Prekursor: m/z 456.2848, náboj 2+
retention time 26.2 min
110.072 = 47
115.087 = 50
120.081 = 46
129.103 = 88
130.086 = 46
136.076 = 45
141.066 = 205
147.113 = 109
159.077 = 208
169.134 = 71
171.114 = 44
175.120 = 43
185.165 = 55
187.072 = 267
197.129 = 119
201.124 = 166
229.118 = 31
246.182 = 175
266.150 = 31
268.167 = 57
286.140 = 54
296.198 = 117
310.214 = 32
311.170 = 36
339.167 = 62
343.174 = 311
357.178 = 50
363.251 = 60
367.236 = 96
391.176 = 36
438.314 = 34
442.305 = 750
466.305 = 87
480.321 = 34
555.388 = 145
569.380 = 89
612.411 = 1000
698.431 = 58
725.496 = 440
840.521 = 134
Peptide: ADLGLPVVK
Estimated confidence: very high, 99%
Not ruled out: none
PTMs: none | Chemical formula: C42H74N10O12 | Theoretical neutral mass: 910.5488 Da | Explained intensity: 78% | Cleavages seen: 7 of 8 | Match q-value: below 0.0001 | From protein: YcaO domain-containing protein (DVU_1223, Q72CR0) | Protein's organism: Nitratidesulfovibrio vulgaris | Measured neutral mass: 910.555 Da | Residues whose order the peaks leave open: P6-V7
Assignments:
ion	m/z
y(1)-H2O+	129.103
y(1)-NH3+	130.086
y(1)+	147.113
a(2)+	159.077
PV-CO internal	169.134
LG internal	171.114
b(2)+	187.072
PV internal	197.129
DL-CO internal	201.124
DL internal	229.118
y(2)+	246.182
GLP internal	268.167
DLG internal	286.140
PVV internal	296.198
LPV internal	310.214
b(4)-H2O+	339.167
b(4)+	357.178
y(7)++	363.251
GLPV internal	367.236
y(4)+	442.305
y(5)+	555.388
y(6)+	612.411
y(7)+	725.496
y(8)+	840.521

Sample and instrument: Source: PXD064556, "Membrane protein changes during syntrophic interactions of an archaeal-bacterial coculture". The study's record names Nitratidesulfovibrio vulgaris str. Hildenborough and Methanococcus maripaludis S2. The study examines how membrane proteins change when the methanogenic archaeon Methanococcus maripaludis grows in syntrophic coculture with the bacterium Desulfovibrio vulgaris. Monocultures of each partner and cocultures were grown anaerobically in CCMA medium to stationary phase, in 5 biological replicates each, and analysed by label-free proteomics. The sample: material: whole cells; medium: CCMA medium, anaerobic, 37 °C; time: stationary phase. Enzyme used for proteolysis: trypsin. Recorded with HCD fragmentation (instrument: Orbitrap Exploris 480).